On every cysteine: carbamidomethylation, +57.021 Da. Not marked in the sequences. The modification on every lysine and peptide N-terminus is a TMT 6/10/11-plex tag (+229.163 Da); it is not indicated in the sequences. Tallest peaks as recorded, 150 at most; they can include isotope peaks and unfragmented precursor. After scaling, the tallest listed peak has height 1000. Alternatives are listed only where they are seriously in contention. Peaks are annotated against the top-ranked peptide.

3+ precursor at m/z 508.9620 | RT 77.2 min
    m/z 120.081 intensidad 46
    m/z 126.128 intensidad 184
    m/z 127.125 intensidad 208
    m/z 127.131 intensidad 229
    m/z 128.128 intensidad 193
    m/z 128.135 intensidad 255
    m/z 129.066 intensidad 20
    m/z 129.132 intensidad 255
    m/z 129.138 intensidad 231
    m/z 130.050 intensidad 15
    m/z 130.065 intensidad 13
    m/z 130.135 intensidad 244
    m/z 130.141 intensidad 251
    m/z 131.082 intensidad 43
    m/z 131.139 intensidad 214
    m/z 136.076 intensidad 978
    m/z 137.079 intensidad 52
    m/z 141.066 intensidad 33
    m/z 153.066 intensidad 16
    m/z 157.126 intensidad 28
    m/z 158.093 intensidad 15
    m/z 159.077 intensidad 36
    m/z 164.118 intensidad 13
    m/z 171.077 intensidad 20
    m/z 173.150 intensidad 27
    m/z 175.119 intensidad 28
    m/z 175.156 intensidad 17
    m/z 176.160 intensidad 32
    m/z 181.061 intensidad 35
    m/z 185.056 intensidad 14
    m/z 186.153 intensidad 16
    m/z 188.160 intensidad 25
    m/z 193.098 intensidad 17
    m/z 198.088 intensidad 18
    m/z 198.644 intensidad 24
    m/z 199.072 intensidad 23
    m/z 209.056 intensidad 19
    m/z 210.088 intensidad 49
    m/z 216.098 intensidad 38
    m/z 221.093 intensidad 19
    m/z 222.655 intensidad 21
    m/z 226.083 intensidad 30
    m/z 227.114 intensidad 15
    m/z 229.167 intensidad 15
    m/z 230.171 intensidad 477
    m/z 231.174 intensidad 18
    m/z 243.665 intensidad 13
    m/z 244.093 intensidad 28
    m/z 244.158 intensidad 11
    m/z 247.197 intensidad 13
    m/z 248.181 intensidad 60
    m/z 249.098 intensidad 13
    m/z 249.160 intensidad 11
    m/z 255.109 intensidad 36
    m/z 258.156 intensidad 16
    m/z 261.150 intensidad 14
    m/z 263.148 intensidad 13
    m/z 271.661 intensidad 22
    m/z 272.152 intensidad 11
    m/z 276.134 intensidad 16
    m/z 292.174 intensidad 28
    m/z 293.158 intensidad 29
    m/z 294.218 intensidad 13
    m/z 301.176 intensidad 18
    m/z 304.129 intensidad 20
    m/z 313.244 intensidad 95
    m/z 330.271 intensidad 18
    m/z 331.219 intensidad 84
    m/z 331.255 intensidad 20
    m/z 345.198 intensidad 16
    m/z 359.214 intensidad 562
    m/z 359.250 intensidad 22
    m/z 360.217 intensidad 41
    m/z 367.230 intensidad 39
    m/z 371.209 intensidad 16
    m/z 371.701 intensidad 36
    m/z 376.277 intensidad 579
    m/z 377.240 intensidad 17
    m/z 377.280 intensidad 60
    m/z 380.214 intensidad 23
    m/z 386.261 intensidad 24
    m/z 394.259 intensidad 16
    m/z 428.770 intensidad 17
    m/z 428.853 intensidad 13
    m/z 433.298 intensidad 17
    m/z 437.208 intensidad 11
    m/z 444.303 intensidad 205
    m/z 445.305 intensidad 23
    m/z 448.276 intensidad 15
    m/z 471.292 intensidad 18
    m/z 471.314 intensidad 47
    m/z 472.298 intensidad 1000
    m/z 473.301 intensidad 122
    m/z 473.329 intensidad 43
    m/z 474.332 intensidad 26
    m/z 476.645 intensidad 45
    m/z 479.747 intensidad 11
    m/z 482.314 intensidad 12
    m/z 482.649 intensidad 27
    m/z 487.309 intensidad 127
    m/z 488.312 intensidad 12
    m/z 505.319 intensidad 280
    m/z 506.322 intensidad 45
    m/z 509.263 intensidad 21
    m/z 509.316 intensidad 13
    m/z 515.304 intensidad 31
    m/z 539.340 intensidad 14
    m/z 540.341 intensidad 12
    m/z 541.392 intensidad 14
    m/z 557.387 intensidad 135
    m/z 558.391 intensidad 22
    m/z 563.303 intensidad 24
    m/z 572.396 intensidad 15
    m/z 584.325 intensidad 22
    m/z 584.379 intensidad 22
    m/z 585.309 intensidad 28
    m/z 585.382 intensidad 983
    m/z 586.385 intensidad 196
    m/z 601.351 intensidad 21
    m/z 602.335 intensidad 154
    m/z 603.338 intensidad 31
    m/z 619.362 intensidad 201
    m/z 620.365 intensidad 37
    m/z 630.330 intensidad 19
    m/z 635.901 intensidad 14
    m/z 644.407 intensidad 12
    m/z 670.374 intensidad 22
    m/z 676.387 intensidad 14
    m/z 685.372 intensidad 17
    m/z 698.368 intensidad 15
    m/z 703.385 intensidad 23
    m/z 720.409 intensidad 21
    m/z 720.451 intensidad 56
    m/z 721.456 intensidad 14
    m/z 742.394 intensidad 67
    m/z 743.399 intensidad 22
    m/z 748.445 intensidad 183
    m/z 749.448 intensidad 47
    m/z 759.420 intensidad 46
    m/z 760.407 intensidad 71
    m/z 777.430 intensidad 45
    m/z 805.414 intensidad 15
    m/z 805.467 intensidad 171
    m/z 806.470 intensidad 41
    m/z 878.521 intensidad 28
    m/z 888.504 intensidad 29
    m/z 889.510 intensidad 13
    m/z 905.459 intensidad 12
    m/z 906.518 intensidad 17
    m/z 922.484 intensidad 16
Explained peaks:
472.30,b2
585.38,b3
136.08,immonium Y
376.28,y1
359.21,b1
230.17,intact tag
505.32,y2
129.13,tag reporter
128.14,tag reporter
130.14,tag reporter
130.14,tag reporter
129.14,tag reporter
127.13,tag reporter
131.14,tag reporter
127.13,tag reporter
444.30,a2
619.36,y3
586.39,b3 isotope
128.13,tag reporter
126.13,tag reporter
748.45,b4
805.47,b5
602.34,y3-NH3
557.39,a3
487.31,y2-H2O
473.30,b2 isotope
331.22,a1
760.41,y5-NH3
377.28,y1 isotope
720.45,a4
137.08,immonium Y isotope
749.45,b4 isotope
759.42,y5-H2O
777.43,y5
506.32,y2 isotope
131.08,int GT-CO
360.22,b1 isotope
806.47,b5 isotope
216.10,int TN
620.37,y3 isotope
159.08,int GT
141.07,int GT-H2O
603.34,y3-NH3 isotope
226.08,int NE-H2O
888.50,b6-H2O
244.09,int NE
878.52,a6
445.31,a2 isotope
703.39,y4-NH3
380.21,y5-H2O++
359.25,y1-NH3
558.39,a3 isotope
601.35,y3-H2O
720.41,y4
221.09,int YG
231.17,intact tag isotope
198.09,int TN-H2O
301.18,y3-H2O++
193.10,int YG-CO
906.52,b6
922.48,y6-H2O
721.46,a4 isotope
889.51,b6-H2O isotope
488.31,y2-H2O isotope
244.16,y2-H2O++
Likeliest peptide: EILYGTNEK
Reliability: secure, 99%
Competing matches: none in contention
Chemical formula: C63[13C]8H115N13[15N]2O21
Share of listed intensity explained: 84%
Cleavages seen: 8 of 8
Source protein: Calcium-binding protein 39 (Cab39, Q06138)
Protein's organism: Mus musculus
Stretches of unproven order: none

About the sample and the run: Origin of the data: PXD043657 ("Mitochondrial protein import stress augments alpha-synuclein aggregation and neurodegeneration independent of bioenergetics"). Taxon: Mus musculus. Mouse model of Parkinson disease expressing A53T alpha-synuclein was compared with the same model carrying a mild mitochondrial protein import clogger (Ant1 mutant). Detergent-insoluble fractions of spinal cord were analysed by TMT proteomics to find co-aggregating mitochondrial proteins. Sample conditions: material: spinal cord, Triton X-100 insoluble fraction; extract: 0.5% Triton X-100 insoluble fraction. Proteolysis: trypsin. The spectra were recorded on Orbitrap Fusion Lumos.